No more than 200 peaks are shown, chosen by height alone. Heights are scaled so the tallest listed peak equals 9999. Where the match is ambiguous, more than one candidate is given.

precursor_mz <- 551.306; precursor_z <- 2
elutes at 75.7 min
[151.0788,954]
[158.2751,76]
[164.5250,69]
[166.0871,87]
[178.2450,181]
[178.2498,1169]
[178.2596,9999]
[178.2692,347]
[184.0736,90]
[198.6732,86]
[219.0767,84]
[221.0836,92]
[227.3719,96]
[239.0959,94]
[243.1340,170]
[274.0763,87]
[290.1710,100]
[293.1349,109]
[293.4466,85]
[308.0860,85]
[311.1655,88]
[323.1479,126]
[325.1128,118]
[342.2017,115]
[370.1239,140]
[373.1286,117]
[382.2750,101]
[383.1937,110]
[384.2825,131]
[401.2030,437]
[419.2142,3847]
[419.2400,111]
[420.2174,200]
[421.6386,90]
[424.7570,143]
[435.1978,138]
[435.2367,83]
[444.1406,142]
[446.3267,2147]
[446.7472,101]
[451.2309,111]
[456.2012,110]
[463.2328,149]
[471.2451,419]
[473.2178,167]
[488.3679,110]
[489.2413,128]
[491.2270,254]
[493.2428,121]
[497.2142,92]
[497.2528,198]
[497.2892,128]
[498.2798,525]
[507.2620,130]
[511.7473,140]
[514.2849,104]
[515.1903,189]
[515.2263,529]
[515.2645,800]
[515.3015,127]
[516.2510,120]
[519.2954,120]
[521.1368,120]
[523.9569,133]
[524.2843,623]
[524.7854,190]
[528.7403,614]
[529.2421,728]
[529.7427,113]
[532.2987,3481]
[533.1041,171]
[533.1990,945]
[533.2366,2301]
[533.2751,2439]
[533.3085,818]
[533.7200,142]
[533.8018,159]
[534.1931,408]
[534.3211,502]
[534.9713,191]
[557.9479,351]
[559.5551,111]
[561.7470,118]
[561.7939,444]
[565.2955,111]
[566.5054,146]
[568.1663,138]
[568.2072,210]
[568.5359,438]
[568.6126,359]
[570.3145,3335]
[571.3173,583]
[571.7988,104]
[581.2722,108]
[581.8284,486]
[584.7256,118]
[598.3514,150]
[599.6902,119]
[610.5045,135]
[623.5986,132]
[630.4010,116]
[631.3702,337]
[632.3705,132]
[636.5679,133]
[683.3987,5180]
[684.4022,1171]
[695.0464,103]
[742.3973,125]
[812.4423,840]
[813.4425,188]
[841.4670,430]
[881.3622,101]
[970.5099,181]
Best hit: LEVEVIEGTL
Conf.: 0.99
Modifications: none
Calculated mass: 1100.5965 Da
Bonds covered: 7 of 9
Protein: Multifunctional methyltransferase subunit TRM112-like protein (TRMT112, Q9UI30)
Species: Homo sapiens
Residues whose order the peaks leave open: L1-E2, G8-T9
Labelled peaks: b2 243.13, y3 290.17, b3 342.20, y4-H2O 401.20, y4 419.21, y4 isotope 420.22, b4 471.25, y5-H2O 514.28, y5 532.30, b5 570.31, b5 isotope 571.32, y6 631.37, y6 isotope 632.37, b6 683.40, b6 isotope 684.40, y7-H2O 742.40, b7 812.44, b7 isotope 813.44, y8-H2O 841.47, b9 970.51

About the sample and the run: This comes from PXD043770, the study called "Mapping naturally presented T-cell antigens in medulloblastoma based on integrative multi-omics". Source organism: Homo sapiens. Conditions of this sample: material: brain tumor tissue; clinical group: medulloblastoma; extract: HLA class I immunoprecipitation (W6/32). These peptides were analyzed without prior protease digestion. Peptides were fragmented with CID and the spectra were recorded on Orbitrap Fusion Lumos.